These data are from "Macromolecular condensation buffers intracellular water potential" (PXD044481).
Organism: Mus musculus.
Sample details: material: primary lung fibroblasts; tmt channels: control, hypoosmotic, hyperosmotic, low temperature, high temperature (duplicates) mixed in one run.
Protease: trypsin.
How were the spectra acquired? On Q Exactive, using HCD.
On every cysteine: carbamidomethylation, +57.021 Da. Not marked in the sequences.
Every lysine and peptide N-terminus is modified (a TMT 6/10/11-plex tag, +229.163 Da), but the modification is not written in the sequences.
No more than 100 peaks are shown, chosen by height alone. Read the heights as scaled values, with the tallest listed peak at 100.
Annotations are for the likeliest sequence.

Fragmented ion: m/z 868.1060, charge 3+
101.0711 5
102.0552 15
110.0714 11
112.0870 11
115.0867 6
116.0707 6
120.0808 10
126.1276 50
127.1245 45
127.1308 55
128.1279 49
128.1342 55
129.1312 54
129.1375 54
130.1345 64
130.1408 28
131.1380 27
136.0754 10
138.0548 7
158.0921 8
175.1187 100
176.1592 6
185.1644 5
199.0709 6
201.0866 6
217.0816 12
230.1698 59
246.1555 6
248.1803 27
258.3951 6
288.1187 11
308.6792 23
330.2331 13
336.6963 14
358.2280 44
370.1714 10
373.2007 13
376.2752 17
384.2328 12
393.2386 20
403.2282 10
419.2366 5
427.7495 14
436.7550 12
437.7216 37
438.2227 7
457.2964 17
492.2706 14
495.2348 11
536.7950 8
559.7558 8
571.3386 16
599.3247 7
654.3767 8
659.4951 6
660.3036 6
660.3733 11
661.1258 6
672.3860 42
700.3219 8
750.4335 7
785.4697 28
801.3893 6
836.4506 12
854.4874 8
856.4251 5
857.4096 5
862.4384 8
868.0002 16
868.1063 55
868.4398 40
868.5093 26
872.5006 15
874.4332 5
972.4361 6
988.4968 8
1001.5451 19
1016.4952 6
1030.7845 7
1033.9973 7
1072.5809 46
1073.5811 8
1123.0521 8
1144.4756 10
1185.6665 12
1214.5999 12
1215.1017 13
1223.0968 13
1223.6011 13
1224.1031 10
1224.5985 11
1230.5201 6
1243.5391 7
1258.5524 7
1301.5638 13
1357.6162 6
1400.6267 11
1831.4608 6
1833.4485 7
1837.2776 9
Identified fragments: 101.0711 imm Q | 102.0552 imm E | 112.0870 imm R-NH3 | 126.1276 tag reporter | 127.1245 tag reporter | 127.1308 tag reporter | 128.1279 tag reporter | 128.1342 tag reporter | 129.1312 tag reporter | 129.1375 tag reporter | 130.1345 tag reporter | 130.1408 tag reporter | 131.1380 tag reporter | 158.0921 y1-NH3 | 175.1187 y1 | 199.0709 int(SE-H2O) | 201.0866 int(EA) | 217.0816 int(SE) | 230.1698 whole tag | 288.1187 int(SEA) | 308.6792 y5++ | 330.2331 a1 | 358.2280 b1 | 373.2007 y6++ | 403.2282 y3 | 437.7216 y7++ | 438.2227 y7++ 13C | 457.2964 b2 | 495.2348 y8++ | 559.7558 y9++ | 571.3386 b3 | 599.3247 y5-NH3 | 654.3767 b4-H2O | 672.3860 b4 | 700.3219 y12-H2O++ | 785.4697 b5 | 801.3893 y14++ | 854.4874 b6-H2O | 856.4251 y7-H2O | 857.4096 y7-NH3 | 862.4384 p-NH3+++ | 868.1063 p+++ | 868.4398 p+++ 13C | 872.5006 b6 | 874.4332 y7 | 972.4361 y8-NH3 | 1001.5451 b7 | 1016.4952 y18++ | 1072.5809 b8 | 1073.5811 b8 13C | 1123.0521 y20++ | 1185.6665 b9 | 1214.5999 b20++ | 1215.1017 b20++ 13C | 1230.5201 y10-NH3 | 1301.5638 y11-NH3 | 1400.6267 y12-NH3
Assignment: QVNTISEAIVAEEDEEGRLDR - 0.99
Elemental formula: C105[13C]4H181N30[15N]O42
Error: -4.7 ppm
Cleavages seen: 16 of 20
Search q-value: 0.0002
Order taken from the database: V10-E12, G17-R18, L19-D20